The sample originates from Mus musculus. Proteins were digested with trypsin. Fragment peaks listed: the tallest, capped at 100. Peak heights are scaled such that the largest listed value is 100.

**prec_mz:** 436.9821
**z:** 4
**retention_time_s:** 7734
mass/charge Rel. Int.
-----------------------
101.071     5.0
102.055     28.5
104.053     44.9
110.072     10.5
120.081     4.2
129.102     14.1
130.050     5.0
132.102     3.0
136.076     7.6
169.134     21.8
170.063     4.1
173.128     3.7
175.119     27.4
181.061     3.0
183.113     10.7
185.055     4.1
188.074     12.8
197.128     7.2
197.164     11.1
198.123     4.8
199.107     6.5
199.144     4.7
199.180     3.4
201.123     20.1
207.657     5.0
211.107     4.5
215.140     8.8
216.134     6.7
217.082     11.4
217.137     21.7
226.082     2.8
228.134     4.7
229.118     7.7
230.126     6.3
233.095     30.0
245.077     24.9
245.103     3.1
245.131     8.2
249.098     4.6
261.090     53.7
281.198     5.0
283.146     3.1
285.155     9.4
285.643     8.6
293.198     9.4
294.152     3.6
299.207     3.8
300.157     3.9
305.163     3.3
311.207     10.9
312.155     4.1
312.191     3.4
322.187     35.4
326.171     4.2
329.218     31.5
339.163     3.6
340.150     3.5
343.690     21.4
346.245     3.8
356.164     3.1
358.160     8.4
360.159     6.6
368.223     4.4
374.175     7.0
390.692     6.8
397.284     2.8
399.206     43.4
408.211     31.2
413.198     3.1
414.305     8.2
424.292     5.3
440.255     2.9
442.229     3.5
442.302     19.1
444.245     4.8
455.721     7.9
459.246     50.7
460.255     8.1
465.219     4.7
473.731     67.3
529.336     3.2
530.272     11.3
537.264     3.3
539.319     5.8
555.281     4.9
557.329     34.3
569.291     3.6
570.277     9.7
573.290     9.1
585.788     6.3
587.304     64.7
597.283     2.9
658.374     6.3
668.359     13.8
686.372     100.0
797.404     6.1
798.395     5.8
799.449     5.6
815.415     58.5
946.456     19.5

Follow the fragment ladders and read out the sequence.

Precursor at m/z 436.9821 and 4+, hence neutral mass 1743.899 Da.

y ladder, starting at 19.018 for water plus a proton, read from the C-terminus:
y1 175.119: +156.101 = R
y2 322.187: +147.068 = F
y3 459.246: +137.059 = H
y4 587.304: +128.058 = Q
y6 815.415: +228.111 = a gap that could be D + L/I, or E + V, or M + P
y7 946.456: +131.041 = M
From the final y ion to the whole peptide (MH+): 798.45 = unidentified residues

b series from the N-terminal end, starting value H+ (1.007):
b2 216.134: +215.127 = a gap that could be K + S
b3 329.218: +113.084 = L/I
b4 442.302: +113.084 = L/I
b5 557.329: +115.027 = D
b6 686.372: +129.043 = E
b7 799.449: +113.077 = L/I

Sequence with mass gaps: [215.127]LLDELM[228.111]QHFR. L = Leu or Ile.

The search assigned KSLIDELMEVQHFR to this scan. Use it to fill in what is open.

- KS: calculated 215.127, observed 215.127
- EV: calculated 228.111, observed 228.111
Calculated mass 1743.898 Da; observed 1743.899 Da.

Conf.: very high, 99%
Fragment ions:
  175.119 y1 +R
  322.187 y2 +F
  459.246 y3 +H
  230.126 y3^2+
  587.304 y4 +Q
  815.415 y6 +EV
  408.211 y6^2+
  946.456 y7 +M
  473.731 y7^2+
  216.134 b2 +KS
  329.218 b3 +L
  442.302 b4 +I
  557.329 b5 +D
  686.372 b6 +E
  343.690 b6^2+
  799.449 b7 +L
  530.272 b9^2+ +ME
  305.163 y2-NH3
  569.291 y4-H2O
  570.277 y4-NH3
  285.643 y4-NH3^2+
  797.404 y6-H2O
  798.395 y6-NH3
  399.206 y6-H2O^2+
  465.219 y7-NH3^2+
  585.788 y9-H2O^2+
  198.123 b2-H2O
  199.107 b2-NH3
  311.207 b3-H2O
  312.191 b3-NH3
  424.292 b4-H2O
  539.319 b5-H2O
  668.359 b6-H2O
  414.305 a4
  529.336 a5
  658.374 a6
  173.128 internal SL-CO
  183.113 internal SL-H2O
  201.123 internal SL
  217.082 internal DE-CO
  217.137 internal LM-CO
  228.134 internal VQ
  229.118 internal ID
  233.095 internal ME-CO
  245.077 internal DE
  245.131 internal LM
  261.090 internal ME
  340.150 internal IDE-H2O
  356.164 internal ELM-H2O
  358.160 internal IDE
  360.159 internal MEV
  374.175 internal ELM
  101.071 immonium Q
  102.055 immonium E
  104.053 immonium M
  110.072 immonium H
  120.081 immonium F